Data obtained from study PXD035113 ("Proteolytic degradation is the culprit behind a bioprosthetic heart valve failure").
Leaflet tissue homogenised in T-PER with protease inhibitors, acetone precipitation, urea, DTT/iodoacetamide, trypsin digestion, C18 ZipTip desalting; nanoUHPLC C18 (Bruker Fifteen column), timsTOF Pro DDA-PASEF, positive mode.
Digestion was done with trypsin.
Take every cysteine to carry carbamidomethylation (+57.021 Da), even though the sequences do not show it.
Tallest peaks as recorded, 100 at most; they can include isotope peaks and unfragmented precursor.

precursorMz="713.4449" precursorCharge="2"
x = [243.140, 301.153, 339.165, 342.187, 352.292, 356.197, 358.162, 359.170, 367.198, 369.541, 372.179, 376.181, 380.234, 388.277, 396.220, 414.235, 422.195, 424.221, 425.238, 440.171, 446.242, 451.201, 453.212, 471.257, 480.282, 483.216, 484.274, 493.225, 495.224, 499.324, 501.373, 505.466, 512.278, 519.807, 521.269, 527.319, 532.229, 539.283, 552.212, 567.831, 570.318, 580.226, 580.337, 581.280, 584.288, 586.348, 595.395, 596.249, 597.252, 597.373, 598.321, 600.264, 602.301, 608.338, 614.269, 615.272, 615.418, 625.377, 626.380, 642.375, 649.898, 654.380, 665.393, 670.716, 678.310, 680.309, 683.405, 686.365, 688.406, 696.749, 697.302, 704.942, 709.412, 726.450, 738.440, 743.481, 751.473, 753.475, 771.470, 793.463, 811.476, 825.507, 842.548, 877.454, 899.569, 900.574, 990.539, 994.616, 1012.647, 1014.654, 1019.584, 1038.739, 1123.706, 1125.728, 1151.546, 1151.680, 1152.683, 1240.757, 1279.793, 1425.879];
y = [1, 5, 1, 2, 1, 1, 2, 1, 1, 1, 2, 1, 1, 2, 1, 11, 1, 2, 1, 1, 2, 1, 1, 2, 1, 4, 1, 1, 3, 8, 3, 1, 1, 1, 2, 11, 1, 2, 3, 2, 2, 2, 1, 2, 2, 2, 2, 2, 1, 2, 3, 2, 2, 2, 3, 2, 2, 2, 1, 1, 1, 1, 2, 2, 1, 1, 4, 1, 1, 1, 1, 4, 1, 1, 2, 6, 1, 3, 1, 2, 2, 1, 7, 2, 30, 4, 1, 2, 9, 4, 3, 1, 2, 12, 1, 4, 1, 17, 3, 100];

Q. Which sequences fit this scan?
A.
- GKDLIGVQNLLKK (high)

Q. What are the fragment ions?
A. 301.153: b3 | 396.220: b4-H2O | 414.235: b4 | 499.324: a5 | 501.373: y4 | 519.807: b10^2 | 527.319: b5 | 567.831: b11-NH3^2 | 615.418: y5 | 665.393: b7-H2O | 683.405: b7 | 704.942: p-NH3^2 | 726.450: y6-NH3 | 743.481: y6 | 793.463: b8-H2O | 811.476: b8 | 825.507: y7-NH3 | 842.548: y7 | 899.569: y8 | 900.574: y8 13C | 1012.647: y9 | 1125.728: y10 | 1151.680: b11 | 1152.683: b11 13C | 1240.757: y11 | 1279.793: b12 | 1425.879: p